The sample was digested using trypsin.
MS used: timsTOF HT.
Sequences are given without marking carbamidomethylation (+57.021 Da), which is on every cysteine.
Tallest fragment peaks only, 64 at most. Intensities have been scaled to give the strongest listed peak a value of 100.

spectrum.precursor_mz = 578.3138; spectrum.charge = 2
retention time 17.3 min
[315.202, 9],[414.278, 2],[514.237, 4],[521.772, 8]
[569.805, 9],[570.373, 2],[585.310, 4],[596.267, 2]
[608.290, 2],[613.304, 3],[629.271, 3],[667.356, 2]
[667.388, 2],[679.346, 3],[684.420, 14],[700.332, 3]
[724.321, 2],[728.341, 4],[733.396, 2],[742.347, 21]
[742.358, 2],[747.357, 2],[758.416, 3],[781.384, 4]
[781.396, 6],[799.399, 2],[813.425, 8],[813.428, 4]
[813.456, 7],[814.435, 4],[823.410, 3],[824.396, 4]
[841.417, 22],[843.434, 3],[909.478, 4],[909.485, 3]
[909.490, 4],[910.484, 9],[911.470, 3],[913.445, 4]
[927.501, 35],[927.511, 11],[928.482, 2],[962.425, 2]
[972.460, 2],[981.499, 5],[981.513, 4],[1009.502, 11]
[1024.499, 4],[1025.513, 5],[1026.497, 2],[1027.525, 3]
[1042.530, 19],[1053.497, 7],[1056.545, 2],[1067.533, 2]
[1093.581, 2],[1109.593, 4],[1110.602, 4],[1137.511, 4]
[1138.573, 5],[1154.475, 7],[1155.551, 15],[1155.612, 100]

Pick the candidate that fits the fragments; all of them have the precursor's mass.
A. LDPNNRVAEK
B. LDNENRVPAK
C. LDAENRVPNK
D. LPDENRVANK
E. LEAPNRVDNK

B, i.e. LDNENRVPAK. b and y ions with a match: 4 for A, 11 for B, 4 for C, 3 for D and 3 for E.

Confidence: firm
Fragment assignments:
  315.202 y3
  414.278 y4
  514.237 internal NENR
  521.772 y9^2
  569.805 parent-NH3^2
  570.373 y5
  667.388 y6-NH3
  684.420 y6
  742.347 b6
  813.425 a7
  813.456 y7
  814.435 a7 13C
  823.410 b7-H2O
  824.396 b7-NH3
  841.417 b7
  909.490 y8-H2O
  910.484 y8-NH3
  927.501 y8
  981.513 a9
  1009.502 b9
  1025.513 y9-NH3
  1042.530 y9
  1155.612 parent